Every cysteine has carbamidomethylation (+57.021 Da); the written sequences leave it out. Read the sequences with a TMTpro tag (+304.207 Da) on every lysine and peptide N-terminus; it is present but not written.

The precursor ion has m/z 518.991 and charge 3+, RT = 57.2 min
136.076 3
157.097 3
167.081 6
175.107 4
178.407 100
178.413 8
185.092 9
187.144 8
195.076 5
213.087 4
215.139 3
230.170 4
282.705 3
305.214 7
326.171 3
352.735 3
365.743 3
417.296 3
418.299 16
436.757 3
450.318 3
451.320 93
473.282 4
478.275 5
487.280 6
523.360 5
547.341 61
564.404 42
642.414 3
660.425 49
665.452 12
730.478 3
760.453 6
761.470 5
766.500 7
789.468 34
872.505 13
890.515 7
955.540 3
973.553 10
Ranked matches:
1. LELETTLK	99%
PTMs: only the fixed ones; Elemental formula: C58[13C]14H125N11[15N]4O21; Cleavages seen: 7 of 7; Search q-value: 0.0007; Species: Homo sapiens; Measured neutral mass: 1553.951 Da
What each peak is: 451.32 y1 +K; 564.40 y2 +L; 282.71 y2(2+); 665.45 y3 +T; 766.50 y4 +T; 418.30 b1 +L; 547.34 b2 +E; 660.43 b3 +L; 789.47 b4 +E; 890.52 b5 +T; 642.41 b3-H2O; 872.51 b5-H2O; 973.55 b6-H2O; 761.47 a4; 187.14 TL-CO internal; 215.14 TL internal; 305.21 whole tag

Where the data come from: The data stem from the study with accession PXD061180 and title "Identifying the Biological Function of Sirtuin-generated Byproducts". Species: Homo sapiens. Sample conditions: strain: HCT116; material: cell lysate; extract: soluble fraction after 48-58 °C heat gradient; multiplexed treatments: water control, O-acetyl-ADP-ribose, ADP-ribose, nicotinamide, NAD, AMP (1 mM each). Proteolysis: trypsin. Run on Orbitrap Fusion Lumos, fragmented with HCD.